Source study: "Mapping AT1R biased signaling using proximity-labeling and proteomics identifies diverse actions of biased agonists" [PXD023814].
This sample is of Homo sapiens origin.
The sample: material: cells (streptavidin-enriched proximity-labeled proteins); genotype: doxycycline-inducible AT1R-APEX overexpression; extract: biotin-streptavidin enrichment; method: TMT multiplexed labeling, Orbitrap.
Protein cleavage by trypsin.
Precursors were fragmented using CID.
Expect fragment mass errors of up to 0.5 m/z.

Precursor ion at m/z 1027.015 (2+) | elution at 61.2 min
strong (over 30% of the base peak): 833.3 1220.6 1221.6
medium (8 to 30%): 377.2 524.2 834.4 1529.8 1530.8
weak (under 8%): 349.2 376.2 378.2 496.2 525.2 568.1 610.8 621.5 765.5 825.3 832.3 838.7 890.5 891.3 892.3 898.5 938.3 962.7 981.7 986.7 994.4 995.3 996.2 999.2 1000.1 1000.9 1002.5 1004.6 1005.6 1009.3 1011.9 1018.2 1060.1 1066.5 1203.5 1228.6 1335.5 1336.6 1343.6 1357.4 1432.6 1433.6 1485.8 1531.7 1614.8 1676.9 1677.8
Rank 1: (tmt)-FFPPDPGQLQEEYTR 0.99
Bonds covered: 5 of 14 | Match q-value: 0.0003 | Protein match: FERM, ARHGEF and pleckstrin domain-containing protein 2 (FARP2, O94887) | Taxon: Homo sapiens
Peaks accounted for:
* 1220.6 = y10
* 833.3 = b5
* 1221.6 = y10 iso1
* 524.2 = b2
* 1529.8 = y13
* 834.4 = b5 iso1
* 377.2 = b1
* 1530.8 = y13 iso1
* 765.5 = y13²⁺
* 496.2 = a2
* 1676.9 = y14
* 1335.5 = y11
* 1018.2 = precursor-H2O²⁺
* 349.2 = a1
* 1336.6 = y11 iso1
* 1432.6 = y12
* 525.2 = b2 iso1
* 621.5 = b3
* 1433.6 = y12 iso1
* 1677.8 = y14 iso1
* 378.2 = b1 iso1